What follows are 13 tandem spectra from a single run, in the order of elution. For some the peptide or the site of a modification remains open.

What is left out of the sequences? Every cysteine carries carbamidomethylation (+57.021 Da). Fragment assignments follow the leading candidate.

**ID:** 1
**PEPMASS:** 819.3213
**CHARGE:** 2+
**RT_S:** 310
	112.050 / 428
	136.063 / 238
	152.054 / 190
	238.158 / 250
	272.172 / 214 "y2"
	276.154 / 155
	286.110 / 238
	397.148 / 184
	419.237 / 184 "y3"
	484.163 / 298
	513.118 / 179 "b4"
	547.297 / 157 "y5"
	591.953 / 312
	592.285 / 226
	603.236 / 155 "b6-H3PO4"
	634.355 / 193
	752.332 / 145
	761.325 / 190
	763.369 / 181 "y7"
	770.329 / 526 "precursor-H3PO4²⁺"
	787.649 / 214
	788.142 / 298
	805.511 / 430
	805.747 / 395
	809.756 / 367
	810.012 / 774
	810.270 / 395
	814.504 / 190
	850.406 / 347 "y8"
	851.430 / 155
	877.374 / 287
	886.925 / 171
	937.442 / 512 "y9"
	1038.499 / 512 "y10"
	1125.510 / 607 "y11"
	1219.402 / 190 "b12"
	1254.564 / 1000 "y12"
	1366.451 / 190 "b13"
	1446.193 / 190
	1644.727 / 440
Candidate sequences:
- S(ph)SEESTSSESGAFPR: 0.75
- SS(ph)EESTSSESGAFPR: 0.25
These differ only in where the modification sits.

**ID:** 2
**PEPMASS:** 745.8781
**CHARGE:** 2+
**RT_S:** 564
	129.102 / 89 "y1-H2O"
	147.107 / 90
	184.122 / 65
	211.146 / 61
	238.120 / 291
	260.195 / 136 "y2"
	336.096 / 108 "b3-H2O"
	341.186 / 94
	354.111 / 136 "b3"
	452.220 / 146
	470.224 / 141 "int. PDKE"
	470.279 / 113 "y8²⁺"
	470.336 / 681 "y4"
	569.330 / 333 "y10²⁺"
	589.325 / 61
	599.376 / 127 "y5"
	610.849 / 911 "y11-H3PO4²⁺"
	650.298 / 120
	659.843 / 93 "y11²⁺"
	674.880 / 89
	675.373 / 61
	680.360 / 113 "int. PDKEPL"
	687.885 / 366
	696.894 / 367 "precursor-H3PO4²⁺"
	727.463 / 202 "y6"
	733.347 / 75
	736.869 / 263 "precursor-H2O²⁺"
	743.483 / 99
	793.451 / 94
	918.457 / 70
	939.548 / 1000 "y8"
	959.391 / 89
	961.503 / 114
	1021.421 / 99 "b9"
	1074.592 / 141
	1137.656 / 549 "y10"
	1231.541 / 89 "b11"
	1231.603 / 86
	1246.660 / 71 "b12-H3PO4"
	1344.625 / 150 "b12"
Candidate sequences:
- ATT(ph)PTPDKEPLLK: 0.98
Formula: C63H108N15O24P; Precursor error: -0.9 ppm; Stretches of unproven order: A1-T2, P4-T5, P6-D7, P10-L11

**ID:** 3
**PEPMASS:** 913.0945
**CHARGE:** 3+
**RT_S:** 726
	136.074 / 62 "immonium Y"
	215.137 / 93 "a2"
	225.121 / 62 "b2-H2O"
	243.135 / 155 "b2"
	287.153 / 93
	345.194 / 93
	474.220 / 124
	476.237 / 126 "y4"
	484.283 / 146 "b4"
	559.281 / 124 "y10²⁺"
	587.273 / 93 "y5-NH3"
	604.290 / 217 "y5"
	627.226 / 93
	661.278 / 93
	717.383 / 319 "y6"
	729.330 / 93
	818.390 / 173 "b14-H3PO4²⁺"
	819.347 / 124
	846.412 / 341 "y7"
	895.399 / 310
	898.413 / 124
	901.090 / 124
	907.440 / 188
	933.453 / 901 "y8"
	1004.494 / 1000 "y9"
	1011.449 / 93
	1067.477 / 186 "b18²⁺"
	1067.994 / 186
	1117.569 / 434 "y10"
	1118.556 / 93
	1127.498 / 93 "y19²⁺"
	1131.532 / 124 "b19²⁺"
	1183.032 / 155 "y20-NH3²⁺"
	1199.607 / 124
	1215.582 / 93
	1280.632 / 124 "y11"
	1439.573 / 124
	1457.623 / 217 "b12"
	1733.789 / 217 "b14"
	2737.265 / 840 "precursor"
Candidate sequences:
- EILQS(ph)ESFKEEGYLASELQEAEK: 0.45
- EILQSES(ph)FKEEGYLASELQEAEK: 0.40
These differ only in where the modification sits.

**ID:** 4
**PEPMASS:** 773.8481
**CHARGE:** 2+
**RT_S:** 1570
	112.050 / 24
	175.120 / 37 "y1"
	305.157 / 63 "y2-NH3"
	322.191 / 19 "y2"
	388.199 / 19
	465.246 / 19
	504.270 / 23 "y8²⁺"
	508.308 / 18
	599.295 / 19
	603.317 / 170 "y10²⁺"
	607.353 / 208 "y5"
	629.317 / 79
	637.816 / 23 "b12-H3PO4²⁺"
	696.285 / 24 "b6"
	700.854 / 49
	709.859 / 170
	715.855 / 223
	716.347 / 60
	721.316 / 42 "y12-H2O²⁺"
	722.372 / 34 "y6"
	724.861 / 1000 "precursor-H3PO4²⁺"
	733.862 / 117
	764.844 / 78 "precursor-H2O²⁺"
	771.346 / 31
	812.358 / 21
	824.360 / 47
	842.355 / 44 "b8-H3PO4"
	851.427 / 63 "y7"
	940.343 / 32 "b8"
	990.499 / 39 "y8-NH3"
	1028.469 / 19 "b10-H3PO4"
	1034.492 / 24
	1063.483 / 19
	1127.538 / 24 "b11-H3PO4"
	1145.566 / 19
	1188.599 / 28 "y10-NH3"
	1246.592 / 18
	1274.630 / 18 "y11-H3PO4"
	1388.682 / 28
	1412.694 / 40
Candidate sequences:
- SSS(ph)PTREDVSVFR: 0.70
- S(ph)SSPTREDVSVFR: 0.20
- SS(ph)SPTREDVSVFR: 0.10
These differ only in where the modification sits.

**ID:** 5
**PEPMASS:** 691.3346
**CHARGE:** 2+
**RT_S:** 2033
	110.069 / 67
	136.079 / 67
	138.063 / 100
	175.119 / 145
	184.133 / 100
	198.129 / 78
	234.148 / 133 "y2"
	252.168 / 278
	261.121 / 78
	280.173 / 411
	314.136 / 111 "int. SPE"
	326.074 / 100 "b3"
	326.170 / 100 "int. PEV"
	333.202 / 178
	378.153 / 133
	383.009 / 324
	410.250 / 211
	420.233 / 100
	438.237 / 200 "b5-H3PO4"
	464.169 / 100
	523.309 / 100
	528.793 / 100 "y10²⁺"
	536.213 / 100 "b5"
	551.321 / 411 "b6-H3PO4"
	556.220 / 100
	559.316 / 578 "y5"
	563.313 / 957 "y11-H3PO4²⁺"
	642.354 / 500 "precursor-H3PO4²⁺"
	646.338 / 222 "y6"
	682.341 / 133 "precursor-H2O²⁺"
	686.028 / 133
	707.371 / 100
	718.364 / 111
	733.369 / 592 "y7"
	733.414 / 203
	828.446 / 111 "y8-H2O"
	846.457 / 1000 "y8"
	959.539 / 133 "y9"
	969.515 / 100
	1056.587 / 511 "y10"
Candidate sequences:
- SAS(ph)PLLSSPEVSK: 0.90
- S(ph)ASPLLSSPEVSK: 0.05
These differ only in where the modification sits.
Formula: C56H97N14O24P; Precursor error: +0.6 ppm; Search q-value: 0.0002; Stretches of unproven order: S1-S3, P9-V11, S12-K13

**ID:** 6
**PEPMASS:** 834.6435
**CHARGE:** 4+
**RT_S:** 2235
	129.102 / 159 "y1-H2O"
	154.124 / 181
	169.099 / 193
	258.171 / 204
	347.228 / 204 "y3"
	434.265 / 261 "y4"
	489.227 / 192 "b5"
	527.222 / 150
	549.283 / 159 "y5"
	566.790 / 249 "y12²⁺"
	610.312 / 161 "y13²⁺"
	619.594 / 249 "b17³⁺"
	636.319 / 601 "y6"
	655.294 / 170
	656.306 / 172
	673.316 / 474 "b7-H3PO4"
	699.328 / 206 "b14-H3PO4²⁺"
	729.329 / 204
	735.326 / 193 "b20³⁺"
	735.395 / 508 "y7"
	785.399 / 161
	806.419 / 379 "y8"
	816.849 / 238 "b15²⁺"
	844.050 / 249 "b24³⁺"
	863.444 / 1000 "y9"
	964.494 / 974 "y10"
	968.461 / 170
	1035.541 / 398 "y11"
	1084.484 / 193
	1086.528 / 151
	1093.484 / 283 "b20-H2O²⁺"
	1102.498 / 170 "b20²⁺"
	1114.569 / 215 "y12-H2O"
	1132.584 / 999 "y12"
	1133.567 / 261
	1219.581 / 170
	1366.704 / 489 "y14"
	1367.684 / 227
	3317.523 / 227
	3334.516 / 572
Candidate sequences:
- KTDGSTT(ph)PAYAHGQHHSIFSPATGAVSDSSLK: 0.65
- KTDGST(ph)TPAYAHGQHHSIFSPATGAVSDSSLK: 0.25
These differ only in where the modification sits.

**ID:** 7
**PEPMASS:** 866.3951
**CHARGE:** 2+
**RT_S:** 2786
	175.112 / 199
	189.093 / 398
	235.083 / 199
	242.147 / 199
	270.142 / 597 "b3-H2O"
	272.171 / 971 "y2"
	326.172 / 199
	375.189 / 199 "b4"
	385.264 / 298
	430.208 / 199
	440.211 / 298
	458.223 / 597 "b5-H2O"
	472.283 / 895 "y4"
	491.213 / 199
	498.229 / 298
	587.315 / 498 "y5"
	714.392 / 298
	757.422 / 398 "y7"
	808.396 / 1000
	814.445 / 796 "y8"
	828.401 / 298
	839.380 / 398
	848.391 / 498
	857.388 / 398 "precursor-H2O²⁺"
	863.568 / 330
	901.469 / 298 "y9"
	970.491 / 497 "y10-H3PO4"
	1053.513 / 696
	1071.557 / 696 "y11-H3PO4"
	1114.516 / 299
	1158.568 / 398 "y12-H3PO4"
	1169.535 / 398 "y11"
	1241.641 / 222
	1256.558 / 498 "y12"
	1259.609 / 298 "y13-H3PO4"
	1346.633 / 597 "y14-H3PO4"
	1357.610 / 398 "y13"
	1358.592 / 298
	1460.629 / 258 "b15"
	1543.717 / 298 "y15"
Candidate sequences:
- TSVSTSTS(ph)SGGLDSLPR: 0.85
- TSVSTSTSS(ph)GGLDSLPR: 0.10
These differ only in where the modification sits.
Formula: C66H115N20O32P; Precursor error: +1.9 ppm; Stretches of unproven order: T1-S2, V3-S4, T7-S8, G11-L12, S14-L15, P16-R17

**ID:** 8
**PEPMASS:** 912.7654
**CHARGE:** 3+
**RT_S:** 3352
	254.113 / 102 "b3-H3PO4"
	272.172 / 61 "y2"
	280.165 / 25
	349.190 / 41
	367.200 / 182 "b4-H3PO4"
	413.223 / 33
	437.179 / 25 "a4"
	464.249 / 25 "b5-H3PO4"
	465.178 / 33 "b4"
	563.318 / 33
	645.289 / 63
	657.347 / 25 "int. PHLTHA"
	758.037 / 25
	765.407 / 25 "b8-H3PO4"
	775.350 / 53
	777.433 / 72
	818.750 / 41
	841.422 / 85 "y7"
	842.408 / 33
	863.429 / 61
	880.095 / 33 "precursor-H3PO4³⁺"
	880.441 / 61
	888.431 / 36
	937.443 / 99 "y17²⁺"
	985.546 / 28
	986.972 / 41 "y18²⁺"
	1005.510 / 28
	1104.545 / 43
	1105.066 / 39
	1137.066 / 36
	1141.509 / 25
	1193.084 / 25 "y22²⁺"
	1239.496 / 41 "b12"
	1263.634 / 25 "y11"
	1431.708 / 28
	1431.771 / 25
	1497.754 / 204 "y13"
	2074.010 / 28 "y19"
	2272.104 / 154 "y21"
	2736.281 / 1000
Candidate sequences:
- S(ph)PSLPTTVSSSDPHLTHAPVPM(ox)EPR: 0.85
- SPS(ph)LPTTVSSSDPHLTHAPVPM(ox)EPR: 0.05
These differ only in where the modification sits.
Formula: C114H183N32O42PS; Precursor error: +4.3 ppm; Stretches of unproven order: S1-S3, P5-T6, S9-D12, P13-H14, L15-A18, P19-E23, P24-R25

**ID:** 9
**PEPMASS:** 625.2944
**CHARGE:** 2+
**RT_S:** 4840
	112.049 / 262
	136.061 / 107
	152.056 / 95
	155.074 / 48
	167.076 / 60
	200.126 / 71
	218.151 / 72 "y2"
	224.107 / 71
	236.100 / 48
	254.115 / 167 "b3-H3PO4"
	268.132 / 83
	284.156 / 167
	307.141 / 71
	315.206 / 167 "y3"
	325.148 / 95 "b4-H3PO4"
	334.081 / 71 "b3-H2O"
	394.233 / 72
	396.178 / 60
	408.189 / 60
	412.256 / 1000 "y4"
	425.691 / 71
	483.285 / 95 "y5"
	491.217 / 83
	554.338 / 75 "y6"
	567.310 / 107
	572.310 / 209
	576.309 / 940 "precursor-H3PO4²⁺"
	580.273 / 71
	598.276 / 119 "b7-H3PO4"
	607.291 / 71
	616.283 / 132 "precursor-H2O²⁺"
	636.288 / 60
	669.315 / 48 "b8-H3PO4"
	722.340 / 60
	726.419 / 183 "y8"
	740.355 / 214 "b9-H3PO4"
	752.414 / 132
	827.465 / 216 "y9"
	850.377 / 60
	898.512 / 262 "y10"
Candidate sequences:
- S(ph)PSATTAAAPPAK: 0.95
Formula: C50H85N14O21P; Precursor error: -0.7 ppm; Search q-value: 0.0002; Stretches of unproven order: S1-S3, T6-A7, A12-K13

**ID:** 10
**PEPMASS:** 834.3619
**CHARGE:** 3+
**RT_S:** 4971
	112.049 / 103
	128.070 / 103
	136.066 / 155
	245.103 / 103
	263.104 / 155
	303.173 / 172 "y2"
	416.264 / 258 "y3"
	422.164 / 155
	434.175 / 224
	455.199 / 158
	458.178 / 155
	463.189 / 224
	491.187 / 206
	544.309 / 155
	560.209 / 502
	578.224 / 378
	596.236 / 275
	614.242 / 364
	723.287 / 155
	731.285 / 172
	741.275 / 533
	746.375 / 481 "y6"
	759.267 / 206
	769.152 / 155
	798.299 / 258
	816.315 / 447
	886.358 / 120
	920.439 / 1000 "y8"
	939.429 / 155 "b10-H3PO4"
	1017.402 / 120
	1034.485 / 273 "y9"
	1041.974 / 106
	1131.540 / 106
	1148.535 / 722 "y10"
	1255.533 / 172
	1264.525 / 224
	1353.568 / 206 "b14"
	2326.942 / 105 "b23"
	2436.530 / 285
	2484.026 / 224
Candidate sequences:
- AGT(ph)ENGRPSSSSAANNSSSDQIQR: 0.45
- AGTENGRPS(ph)SSSAANNSSSDQIQR: 0.15
- AGTENGRPSS(ph)SSAANNSSSDQIQR: 0.10
- AGTENGRPSSSS(ph)AANNSSSDQIQR: 0.10
These differ only in where the modification sits.

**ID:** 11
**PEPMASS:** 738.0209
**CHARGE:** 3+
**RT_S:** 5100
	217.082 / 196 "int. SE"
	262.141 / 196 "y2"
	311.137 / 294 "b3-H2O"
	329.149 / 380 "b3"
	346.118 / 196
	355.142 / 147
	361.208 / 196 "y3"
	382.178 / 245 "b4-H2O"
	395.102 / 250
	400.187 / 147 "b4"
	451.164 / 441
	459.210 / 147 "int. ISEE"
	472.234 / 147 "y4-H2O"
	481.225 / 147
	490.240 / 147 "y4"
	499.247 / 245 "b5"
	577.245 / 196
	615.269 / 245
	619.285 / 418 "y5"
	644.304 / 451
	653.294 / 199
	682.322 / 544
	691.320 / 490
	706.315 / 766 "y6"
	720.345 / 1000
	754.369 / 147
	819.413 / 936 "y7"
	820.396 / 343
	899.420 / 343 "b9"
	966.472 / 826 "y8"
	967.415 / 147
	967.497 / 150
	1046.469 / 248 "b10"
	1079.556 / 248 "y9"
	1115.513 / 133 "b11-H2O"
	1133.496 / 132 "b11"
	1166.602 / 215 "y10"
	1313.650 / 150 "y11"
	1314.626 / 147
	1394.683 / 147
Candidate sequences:
- EAQAVADDVFSLFISEEVDK: 0.90
Formula: C98H150N22O36; Precursor error: -7.9 ppm; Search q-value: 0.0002; Stretches of unproven order: E1-Q3, A6-V9, D19-K20

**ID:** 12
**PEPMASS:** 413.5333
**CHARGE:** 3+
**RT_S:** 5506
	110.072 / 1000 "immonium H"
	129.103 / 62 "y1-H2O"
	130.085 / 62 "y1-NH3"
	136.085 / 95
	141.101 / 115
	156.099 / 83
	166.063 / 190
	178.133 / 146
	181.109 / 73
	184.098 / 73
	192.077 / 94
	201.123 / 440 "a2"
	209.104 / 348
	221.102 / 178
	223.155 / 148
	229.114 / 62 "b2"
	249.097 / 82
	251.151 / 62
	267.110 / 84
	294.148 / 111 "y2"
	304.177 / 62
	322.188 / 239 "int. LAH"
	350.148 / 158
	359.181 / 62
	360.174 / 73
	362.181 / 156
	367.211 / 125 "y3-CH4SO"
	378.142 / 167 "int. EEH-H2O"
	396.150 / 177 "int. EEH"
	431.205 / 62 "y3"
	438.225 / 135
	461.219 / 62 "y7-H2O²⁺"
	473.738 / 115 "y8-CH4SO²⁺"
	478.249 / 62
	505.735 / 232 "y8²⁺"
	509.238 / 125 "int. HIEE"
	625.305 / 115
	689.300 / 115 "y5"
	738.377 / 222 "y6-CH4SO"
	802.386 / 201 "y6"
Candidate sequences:
- DLAHIEEHM(ox)K: 0.99
Formula: C52H83N15O18S; Precursor error: +1.6 ppm; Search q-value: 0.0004; Stretches of unproven order: D1-L2, A3-H4, M9-K10

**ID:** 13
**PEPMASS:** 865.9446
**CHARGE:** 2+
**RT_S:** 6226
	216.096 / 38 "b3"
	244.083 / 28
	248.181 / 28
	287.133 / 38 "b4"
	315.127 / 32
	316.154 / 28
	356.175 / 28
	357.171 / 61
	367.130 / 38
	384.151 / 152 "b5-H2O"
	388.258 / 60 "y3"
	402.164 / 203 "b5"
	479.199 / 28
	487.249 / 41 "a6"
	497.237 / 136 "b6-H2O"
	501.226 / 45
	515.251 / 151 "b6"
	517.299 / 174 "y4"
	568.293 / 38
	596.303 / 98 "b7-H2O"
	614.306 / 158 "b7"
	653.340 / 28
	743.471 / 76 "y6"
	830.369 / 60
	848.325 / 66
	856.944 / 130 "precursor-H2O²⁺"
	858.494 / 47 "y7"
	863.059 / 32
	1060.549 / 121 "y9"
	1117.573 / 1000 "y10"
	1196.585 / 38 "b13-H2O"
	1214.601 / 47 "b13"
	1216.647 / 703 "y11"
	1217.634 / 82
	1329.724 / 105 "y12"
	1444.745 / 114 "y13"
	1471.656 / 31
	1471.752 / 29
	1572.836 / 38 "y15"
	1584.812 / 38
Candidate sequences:
- SAGADIVGSDDLIEQIK: 0.99
Formula: C73H123N19O29; Precursor error: +0.7 ppm; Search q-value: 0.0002; Stretches of unproven order: S1-A2, S9-D10, Q15-K17

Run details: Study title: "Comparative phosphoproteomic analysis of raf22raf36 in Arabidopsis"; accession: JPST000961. The sample derives from Arabidopsis thaliana. The peptides come from proteins digested with trypsin. Source instrument: TripleTOF 5600.